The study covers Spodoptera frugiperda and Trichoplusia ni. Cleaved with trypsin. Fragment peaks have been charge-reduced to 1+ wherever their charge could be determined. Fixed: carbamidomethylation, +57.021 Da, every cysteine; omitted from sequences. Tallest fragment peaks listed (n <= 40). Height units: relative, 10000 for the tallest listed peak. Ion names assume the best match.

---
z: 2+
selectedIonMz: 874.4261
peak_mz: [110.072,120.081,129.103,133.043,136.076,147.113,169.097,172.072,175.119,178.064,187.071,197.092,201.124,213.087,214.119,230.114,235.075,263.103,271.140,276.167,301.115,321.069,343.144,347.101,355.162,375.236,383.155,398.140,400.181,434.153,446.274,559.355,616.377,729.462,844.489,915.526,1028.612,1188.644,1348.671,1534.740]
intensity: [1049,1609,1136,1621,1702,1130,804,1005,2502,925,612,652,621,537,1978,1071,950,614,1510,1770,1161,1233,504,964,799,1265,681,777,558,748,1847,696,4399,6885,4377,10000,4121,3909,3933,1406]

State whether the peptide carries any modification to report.
Modifications to report: none.

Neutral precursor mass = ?
1746.838 Da [(m/z − 1.00728) × 2].

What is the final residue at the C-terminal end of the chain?
Arginine (R)

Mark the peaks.
y1 +R at 175.12, y2 +T at 276.17, y3 +V at 375.24, y4 +A at 446.27, y5 +L at 559.36, y6 +G at 616.38, y7 +L at 729.46, y8 +D at 844.49, y9 +A at 915.53, y10 +I at 1028.61, y11 +C at 1188.64, y12 +C at 1348.67, y14 +GE at 1534.74, b2 +VN at 214.12, b3 +G at 271.14, b4 +E at 400.18, b2-NH3 at 197.09, b4-NH3 at 383.16, NG internal at 172.07, GE internal at 187.07, VT internal at 201.12, NGE internal at 301.12, CC internal at 321.07, GEC internal at 347.10, CCI internal at 434.15, imm. C(cam) at 133.04

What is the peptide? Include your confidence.
VNGECCIADLGLAVTR
Probability correct: 99%
Alternative assignments: none found

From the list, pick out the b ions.
b2, b3 and b4.

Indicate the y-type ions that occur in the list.
y1, y2, y3, y4, y5, y6, y7, y8, y9, y10, y11, y12 and y14.

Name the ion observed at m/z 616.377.
Ion: y6. m/z: 616.377. Corresponds to the last 6 residues (GLAVTR), charge 1+.